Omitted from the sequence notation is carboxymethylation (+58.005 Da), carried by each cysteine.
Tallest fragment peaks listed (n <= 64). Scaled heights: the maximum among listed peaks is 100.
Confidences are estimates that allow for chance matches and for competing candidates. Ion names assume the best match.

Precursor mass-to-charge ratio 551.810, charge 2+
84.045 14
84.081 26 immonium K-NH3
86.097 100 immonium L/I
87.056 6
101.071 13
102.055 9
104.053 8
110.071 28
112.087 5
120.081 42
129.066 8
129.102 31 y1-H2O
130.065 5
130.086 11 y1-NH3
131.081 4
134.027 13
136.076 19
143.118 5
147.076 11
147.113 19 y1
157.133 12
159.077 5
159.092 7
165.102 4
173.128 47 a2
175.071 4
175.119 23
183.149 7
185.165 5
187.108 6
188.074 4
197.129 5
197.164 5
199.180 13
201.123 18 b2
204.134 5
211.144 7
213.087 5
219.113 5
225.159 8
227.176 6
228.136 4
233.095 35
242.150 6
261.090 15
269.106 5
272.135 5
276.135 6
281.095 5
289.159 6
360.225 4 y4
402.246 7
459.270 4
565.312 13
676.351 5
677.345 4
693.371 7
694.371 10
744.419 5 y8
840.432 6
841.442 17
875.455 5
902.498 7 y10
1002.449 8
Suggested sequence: SISAGDVIAAAK
Estimated confidence: 50%
Other contenders: none close

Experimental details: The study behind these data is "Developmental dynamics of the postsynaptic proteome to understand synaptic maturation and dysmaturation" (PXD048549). Species listed for the study: Callithrix jacchus and Mus musculus. Protease used: trypsin. Fragment spectra were generated by HCD and measured on Q Exactive HF-X.